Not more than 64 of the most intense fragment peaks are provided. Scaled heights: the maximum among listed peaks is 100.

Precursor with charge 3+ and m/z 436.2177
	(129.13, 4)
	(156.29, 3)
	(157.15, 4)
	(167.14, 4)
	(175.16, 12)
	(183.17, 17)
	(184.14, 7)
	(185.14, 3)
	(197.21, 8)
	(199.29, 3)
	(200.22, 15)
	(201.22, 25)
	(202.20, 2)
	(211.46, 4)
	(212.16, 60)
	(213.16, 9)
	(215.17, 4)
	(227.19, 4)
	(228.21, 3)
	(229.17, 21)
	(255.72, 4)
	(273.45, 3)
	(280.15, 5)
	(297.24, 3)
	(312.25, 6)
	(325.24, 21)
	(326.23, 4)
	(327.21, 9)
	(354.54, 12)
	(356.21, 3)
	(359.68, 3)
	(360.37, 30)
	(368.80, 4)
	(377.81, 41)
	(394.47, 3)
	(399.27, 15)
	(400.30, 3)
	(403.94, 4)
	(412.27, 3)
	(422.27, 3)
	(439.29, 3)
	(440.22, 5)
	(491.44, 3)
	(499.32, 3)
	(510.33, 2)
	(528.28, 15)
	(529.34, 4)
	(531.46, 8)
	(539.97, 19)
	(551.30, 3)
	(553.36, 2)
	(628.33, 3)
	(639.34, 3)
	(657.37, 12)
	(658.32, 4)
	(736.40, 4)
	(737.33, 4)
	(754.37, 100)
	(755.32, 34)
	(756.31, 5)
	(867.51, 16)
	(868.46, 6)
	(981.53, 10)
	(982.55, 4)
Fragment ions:
175.16 → y1 +R
312.25 → y2 +H
399.27 → y3 +S
200.22 → y3++
528.28 → y4 +E
657.37 → y5 +E
754.37 → y6 +P
377.81 → y6++
867.51 → y7 +L
981.53 → y8 +N
491.44 → y8++
539.97 → y9++ +P
360.37 → y9+++
229.17 → b2 +ID
440.22 → b4 +PN
553.36 → b5 +L
510.33 → y4-H2O
639.34 → y5-H2O
736.40 → y6-H2O
737.33 → y6-NH3
422.27 → b4-H2O
201.22 → a2
354.54 → y9-H2O+++ or y9-NH3+++
400.30 → y3 iso1
529.34 → y4 iso1
658.32 → y5 iso1
755.32 → y6 iso1
868.46 → y7 iso1
982.55 → y8 iso1
Suggested sequence: IDPNLPEESHR
Reliability: almost certain
Next best: none
Modifications: none
Formula: C55H87N17O20
Calculated mass: 1305.6313 Da
Precursor mass error: -0.0 ppm
Matched intensity: 65%
Taxon: Ruminiclostridium cellulolyticum
Observed mass: 1305.631 Da
Order not fixed by the main ion series: I1-D2

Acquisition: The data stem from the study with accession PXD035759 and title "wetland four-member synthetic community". Sample conditions: organism: Ruminiclostridium cellulolyticum + Desulfovibrio vulgaris + Methanospirillum hungatei + Methanosaeta concilii; strain: H10 + Hildenborough + JF-1 + GP6; material: cells (quad-culture cell pellet); medium: modified VM medium with 10 g/L cellulose. Peptides were generated by digestion with trypsin. These are HCD spectra acquired on LTQ Orbitrap Elite. Fragment masses are of low resolution, good to about 0.5 m/z.